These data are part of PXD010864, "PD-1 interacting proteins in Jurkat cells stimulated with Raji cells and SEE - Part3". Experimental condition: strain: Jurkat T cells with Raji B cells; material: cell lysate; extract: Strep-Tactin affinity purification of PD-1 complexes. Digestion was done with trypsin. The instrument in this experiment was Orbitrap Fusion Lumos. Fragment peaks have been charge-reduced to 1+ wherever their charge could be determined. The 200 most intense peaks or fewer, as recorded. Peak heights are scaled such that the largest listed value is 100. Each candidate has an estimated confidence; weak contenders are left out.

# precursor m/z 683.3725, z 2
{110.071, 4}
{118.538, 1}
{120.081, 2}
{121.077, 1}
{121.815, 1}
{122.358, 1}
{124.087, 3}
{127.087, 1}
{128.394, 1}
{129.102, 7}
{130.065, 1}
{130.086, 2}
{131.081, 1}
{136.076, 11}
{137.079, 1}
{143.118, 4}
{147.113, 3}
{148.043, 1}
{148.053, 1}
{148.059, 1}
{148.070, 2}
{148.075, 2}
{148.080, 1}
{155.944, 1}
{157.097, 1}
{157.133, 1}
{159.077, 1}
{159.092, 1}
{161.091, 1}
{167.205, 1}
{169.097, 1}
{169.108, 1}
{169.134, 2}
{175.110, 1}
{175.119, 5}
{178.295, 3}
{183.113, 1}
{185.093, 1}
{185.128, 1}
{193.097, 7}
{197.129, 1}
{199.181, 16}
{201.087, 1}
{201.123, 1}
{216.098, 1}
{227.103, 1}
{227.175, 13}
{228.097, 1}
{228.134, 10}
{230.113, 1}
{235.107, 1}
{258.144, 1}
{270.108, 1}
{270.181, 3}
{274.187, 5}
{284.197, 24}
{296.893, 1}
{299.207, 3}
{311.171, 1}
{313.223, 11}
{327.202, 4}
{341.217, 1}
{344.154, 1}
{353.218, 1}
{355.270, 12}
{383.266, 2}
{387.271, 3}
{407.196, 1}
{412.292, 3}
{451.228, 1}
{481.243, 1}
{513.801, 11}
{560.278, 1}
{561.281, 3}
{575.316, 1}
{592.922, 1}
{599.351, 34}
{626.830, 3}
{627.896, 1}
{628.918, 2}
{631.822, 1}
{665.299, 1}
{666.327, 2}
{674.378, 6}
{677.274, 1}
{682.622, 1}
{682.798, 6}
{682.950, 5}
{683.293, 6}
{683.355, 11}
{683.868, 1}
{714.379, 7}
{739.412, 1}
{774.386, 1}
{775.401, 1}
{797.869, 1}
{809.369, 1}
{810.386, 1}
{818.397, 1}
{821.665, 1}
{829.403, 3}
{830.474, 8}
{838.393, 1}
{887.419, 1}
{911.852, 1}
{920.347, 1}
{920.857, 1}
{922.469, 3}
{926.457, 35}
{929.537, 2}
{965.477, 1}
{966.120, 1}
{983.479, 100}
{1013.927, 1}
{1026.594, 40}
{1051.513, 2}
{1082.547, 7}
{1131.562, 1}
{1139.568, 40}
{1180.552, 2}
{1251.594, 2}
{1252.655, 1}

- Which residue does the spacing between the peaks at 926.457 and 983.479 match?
  The residue matching the gap of 57.022 is glycine (G), residue mass 57.021.

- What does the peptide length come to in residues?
  Peptide length = 13 residues.

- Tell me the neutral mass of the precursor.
  1364.730 Da, from (m/z − 1.00728) × 2.

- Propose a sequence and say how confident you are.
  1. ILGVGPDDPDLVR (secure)

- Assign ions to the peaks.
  [(129.102, "internal-GV-CO"), (157.097, "internal-GV"), (175.119, "y1"), (199.181, "a2"), (227.175, "b2"), (270.108, "internal-GPD"), (270.181, "internal-LGV"), (274.187, "y2"), (284.197, "b3"), (311.171, "internal-GVGP"), (327.202, "internal-LGVG"), (355.270, "a4"), (383.266, "b4"), (387.271, "y3"), (561.281, "y11-H2O²⁺"), (599.351, "y5"), (626.830, "y12²⁺"), (714.379, "y6"), (829.403, "y7"), (926.457, "y8"), (965.477, "y9-H2O"), (983.479, "y9"), (1082.547, "y10"), (1139.568, "y11"), (1252.655, "y12")]

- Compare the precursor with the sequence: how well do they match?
  A theoretical m/z of 683.3723 puts the error at +0.3 ppm.

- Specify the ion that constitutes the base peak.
  m/z 983.479: y9, the last 9 residues (GPDDPDLVR), charge 1+.